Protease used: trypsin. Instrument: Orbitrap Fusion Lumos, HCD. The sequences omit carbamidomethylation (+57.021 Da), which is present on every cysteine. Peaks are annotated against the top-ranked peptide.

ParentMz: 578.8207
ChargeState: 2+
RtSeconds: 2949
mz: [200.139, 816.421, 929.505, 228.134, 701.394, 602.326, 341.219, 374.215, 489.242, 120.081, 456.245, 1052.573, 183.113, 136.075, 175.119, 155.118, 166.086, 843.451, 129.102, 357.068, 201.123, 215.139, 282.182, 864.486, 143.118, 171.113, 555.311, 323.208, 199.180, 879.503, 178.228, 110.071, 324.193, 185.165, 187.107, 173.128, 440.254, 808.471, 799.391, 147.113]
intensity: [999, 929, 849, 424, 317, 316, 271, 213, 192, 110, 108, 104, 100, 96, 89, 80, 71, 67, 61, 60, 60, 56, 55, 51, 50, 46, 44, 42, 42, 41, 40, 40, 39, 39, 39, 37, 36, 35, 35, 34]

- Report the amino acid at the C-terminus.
  Arginine, symbol R.

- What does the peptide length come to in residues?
  Number of residues: 10.

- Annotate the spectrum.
  175.12,y1
200.14,a2
228.13,b2
323.21,b3-18
324.19,b3-17
341.22,b3
374.22,y3
456.25,b4
489.24,y4
555.31,b5
602.33,y5
701.39,y6
799.39,y7-17
816.42,y7
929.51,y8

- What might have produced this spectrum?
  NLLDVIDQAR 0.99

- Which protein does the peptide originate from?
  Focal adhesion kinase 1 (PTK2, Q05397), residues 1033 to 1042.

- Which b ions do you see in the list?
  b2, b3, b4 and b5.

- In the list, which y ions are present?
  y1, y3, y4, y5, y6, y7 and y8.